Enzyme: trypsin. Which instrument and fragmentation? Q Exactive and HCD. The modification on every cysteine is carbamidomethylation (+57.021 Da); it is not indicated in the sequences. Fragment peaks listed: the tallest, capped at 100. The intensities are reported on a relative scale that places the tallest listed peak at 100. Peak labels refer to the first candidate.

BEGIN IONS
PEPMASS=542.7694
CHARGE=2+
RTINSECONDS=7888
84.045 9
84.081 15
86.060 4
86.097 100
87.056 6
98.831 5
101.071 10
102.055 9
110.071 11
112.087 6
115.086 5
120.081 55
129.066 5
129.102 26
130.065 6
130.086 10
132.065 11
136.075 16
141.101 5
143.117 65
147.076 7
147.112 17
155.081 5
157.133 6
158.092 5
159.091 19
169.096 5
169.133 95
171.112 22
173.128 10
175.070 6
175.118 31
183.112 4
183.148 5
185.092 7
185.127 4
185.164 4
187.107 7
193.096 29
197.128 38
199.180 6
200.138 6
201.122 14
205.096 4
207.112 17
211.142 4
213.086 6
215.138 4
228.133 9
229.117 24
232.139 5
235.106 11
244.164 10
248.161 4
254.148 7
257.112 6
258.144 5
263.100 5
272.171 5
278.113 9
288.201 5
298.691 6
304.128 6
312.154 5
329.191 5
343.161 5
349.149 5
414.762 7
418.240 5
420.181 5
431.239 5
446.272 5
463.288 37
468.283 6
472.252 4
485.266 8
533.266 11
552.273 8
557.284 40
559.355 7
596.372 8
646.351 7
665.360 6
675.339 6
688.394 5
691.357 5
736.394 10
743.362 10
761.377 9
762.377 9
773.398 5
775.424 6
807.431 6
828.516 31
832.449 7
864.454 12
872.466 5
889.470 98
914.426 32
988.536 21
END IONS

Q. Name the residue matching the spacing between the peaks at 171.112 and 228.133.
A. The observed gap, 57.021, agrees with the residue mass of glycine (G), 57.021.

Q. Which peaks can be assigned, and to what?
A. y1 at 175.118; y2 at 272.171; y3 at 329.191; y5 at 557.284; y6 at 743.362; y8 at 914.426; b2 at 171.112; b3 at 228.133; y1-NH3 at 158.092; a2 at 143.117; a3 at 200.138; N immonium at 87.056; R-NH3 immonium at 112.087; W immonium at 159.091

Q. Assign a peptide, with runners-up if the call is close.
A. AVGNWPMGPR - 99%

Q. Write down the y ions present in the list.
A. y1, y2, y3, y5, y6 and y8.